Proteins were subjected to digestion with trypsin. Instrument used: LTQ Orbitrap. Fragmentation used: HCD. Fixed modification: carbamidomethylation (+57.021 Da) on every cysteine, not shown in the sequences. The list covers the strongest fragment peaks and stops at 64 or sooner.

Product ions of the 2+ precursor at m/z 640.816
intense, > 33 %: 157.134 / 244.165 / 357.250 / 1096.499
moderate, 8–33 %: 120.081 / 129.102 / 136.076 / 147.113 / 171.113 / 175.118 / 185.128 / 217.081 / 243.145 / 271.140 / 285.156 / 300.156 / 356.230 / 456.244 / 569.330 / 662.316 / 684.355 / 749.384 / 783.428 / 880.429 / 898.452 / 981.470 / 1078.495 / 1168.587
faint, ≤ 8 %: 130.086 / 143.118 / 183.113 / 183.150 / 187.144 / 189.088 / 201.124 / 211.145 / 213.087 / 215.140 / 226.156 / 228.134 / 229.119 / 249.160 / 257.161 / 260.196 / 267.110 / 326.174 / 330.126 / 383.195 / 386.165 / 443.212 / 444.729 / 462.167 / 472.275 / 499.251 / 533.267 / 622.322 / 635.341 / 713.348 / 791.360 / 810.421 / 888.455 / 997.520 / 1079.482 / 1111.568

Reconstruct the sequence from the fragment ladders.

The 2+ precursor at m/z 640.816 corresponds to a neutral mass of 1279.617 Da.

y-ion ladder, read starting at the C-terminus, from H2O plus a proton (19.018):
y1 147.113: +128.095 = K
y2 260.196: +113.083 = L/I
y3 357.250: +97.054 = P
y4 472.275: +115.025 = D
y5 635.341: +163.066 = Y
y6 749.384: +114.043 = N
y7 880.429: +131.045 = M
y8 981.470: +101.041 = T
y9 1096.499: +115.029 = D
Final y -> MH+: 184.13 = a gap that fits A + L/I (order open)

b series, reading in from the N-terminus, initial value a proton (1.007):
b2 185.128: +184.121 = a gap that fits A + L/I (order open)
b3 300.156: +115.028 = D

Together the steps give <184.121>DTMNYDPLK, with each open stretch written as its mass. Any L could be I.

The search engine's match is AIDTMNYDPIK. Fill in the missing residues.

- AI: calculated 184.121, observed 184.121
The whole peptide comes to 1279.612 Da, against 1279.617 measured.

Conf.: 0.99
Fragment assignments:
129.102  y1-H2O
130.086  y1-NH3
136.076  imm. Y
147.113  y1
157.134  a2
183.150  int PI-CO
185.128  b2
189.088  int DT-CO
201.124  int ID-CO
211.145  int PI
213.087  int DP
217.081  int DT
229.119  int ID
260.196  y2
300.156  b3
326.174  int DPI
357.250  y3
383.195  b4-H2O
462.167  int DTMN
472.275  y4
635.341  y5
749.384  y6
880.429  y7
981.470  y8
1078.495  y9-H2O
1096.499  y9